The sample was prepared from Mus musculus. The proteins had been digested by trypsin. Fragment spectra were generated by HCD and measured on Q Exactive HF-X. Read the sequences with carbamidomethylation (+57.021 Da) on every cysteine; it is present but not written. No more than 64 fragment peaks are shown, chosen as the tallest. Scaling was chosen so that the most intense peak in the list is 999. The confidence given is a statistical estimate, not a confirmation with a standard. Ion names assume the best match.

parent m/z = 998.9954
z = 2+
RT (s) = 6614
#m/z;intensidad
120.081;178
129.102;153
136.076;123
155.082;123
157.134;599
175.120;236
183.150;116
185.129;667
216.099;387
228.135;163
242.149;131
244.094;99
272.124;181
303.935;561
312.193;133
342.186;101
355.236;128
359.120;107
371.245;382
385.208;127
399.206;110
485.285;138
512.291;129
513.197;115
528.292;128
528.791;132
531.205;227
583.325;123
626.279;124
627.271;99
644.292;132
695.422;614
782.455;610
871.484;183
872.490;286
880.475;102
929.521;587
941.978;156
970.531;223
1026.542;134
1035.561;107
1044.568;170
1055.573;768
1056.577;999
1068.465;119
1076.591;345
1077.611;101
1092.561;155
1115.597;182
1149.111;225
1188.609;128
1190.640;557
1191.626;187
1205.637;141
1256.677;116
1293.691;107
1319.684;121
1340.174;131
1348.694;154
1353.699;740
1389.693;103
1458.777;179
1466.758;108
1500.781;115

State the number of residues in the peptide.
The peptide has 17 residues.

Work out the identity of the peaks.
175.120 is y1, 371.245 is y3, 485.285 is y4, 695.422 is y6, 782.455 is y7, 929.521 is y8, 1076.591 is y9, 1190.640 is y10, 1353.699 is y11, 531.205 is b5, 644.292 is b6, 1068.465 is b9, 155.082 is b2-18, 513.197 is b5-18, 626.279 is b6-18, 627.271 is b6-17, 359.120 is int(END), 120.081 is immonium F, 136.076 is immonium Y

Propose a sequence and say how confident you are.
ATENDIYNFFSPLNPVR (prob. 99%)
Probable co-eluting peptide: AAELIANSLATAGDGLIELR [z=2] - 272.124 is b3, 385.208 is b4, 872.490 is y8, 1044.568 is y10, 1055.573 is b11